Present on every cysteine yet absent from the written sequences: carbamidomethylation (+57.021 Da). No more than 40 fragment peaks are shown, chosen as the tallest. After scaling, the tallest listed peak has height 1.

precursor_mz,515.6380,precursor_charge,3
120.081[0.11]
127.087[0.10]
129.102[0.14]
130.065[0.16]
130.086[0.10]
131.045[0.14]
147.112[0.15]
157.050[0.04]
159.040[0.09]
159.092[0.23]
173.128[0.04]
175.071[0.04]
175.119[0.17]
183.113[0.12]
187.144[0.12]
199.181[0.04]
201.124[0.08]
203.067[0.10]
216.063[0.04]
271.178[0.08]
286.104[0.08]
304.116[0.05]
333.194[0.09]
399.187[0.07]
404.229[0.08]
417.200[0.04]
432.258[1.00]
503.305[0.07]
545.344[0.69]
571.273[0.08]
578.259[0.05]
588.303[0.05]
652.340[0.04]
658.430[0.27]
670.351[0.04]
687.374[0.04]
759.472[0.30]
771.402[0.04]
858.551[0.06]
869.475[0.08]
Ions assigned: none
Candidate: unidentified

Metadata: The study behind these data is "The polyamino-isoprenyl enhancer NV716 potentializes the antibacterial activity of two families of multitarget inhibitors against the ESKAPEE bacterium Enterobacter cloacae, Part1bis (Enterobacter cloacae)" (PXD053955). The sample under study is from Enterobacter cloacae. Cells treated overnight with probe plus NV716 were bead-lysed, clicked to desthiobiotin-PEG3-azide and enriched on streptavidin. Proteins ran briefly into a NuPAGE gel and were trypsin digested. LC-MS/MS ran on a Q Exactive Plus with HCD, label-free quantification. The sample: strain: ATCC 23355; material: cell lysate; extract: streptavidin enrichment of click-labelled proteins. Protease used: trypsin. For these measurements the instrument was Q Exactive Plus. Charge deconvolution was applied to those fragments whose charge was readable.